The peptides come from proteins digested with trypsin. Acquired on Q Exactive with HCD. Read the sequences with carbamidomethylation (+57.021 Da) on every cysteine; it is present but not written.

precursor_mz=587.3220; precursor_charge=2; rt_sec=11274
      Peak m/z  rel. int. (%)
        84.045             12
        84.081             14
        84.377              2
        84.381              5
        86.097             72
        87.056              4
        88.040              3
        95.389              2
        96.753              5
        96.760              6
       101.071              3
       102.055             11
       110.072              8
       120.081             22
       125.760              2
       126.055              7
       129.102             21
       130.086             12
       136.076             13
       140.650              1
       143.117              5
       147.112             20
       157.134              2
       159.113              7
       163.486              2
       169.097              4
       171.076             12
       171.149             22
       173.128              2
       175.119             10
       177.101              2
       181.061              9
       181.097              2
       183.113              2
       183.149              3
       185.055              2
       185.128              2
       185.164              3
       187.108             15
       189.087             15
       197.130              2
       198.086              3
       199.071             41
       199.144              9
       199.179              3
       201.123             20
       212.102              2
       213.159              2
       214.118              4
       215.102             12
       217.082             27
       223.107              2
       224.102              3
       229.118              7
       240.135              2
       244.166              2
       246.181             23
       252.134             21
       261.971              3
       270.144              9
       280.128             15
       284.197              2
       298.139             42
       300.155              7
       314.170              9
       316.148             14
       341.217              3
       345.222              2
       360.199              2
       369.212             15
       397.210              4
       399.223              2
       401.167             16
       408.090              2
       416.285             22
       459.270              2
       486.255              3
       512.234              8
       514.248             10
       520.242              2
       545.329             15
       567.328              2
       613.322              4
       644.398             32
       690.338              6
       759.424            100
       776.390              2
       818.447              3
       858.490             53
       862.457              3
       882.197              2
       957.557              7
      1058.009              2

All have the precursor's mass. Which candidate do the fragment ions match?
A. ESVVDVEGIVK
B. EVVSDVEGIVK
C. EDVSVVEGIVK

It's A: ESVVDVEGIVK. Matched b and y ion counts: 10 for A, 7 for B and 5 for C.

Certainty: very strong, 99%
Explained peaks: 759.424 [y7]; 86.097 [immonium L/I]; 858.490 [y8]; 298.139 [b3-H2O]; 199.071 [b2-H2O]; 644.398 [y6]; 217.082 [b2]; 246.181 [y2]; 416.285 [y4]; 171.149 [int. VV-CO]; 129.102 [y1-H2O]; 201.123 [int. VE-CO]; 147.112 [y1]; 401.167 [int. DVEG]; 187.108 [int. SV]; 545.329 [y5]; 189.087 [a2]; 316.148 [b3]; 84.081 [immonium K-NH3]; 215.102 [int. VD]; 84.045 [immonium E-H2O]; 130.086 [y1-NH3]; 102.055 [a1]; 314.170 [int. VVD]; 199.144 [int. VV]; 512.234 [b5-H2O]; 957.557 [y9]; 159.113 [int. SV-CO]; 300.155 [int. EGI]; 229.118 [int. VE]; 397.210 [b4-H2O]; 169.097 [int. SV-H2O]; 88.040 [immonium D]; 185.164 [int. IV-CO]; 213.159 [int. IV]; 399.223 [int. VEGI]